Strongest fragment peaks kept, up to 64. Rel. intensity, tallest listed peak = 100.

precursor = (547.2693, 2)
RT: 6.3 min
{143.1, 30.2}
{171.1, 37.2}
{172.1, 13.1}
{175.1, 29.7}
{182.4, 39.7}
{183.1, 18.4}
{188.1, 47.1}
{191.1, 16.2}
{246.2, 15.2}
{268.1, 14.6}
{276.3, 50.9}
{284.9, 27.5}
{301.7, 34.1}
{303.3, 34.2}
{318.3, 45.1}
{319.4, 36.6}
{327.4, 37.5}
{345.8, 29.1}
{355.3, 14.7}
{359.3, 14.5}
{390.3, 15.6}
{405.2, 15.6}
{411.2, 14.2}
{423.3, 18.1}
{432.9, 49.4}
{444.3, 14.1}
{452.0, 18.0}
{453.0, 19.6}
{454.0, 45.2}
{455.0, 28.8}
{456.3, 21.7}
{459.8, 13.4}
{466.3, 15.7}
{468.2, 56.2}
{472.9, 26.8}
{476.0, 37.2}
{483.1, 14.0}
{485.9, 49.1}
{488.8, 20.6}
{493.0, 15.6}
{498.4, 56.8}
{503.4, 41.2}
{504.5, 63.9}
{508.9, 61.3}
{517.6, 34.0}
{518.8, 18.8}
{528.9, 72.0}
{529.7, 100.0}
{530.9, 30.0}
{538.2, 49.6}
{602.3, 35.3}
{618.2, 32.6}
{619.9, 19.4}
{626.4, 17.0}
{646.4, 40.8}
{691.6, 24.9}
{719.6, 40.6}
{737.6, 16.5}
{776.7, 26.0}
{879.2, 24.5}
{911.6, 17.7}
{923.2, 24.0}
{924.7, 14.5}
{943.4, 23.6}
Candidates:
#1 AVM[Oxidation]GTNDLTR: confident
PTMs: oxidation on M3
Precursor mass error: +0.6 ppm
Explained intensity: 21%
Protein match: Transmembrane protease serine 12 (Tmprss12, Q3V0Q7)
Protein positions: 123-132
Measured neutral mass: 1092.524 Da
Residues the ladder does not order: A1-V2, D7-L8
Peak assignments: a2 at 143.1, b2 at 171.1, y1 at 175.1, y2 at 276.3, b3 at 318.3, y4 at 504.5, precursor-H2O^2 at 538.2, y5 at 618.2, y6 at 719.6, y7 at 776.7

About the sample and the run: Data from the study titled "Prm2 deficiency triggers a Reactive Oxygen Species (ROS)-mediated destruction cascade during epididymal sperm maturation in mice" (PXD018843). Sample species: Mus musculus. Digestion protease: trypsin. The instrument in this experiment was LTQ Orbitrap Elite; ions were fragmented by CID. Low-resolution MS/MS; allow 0.5 m/z on fragment masses.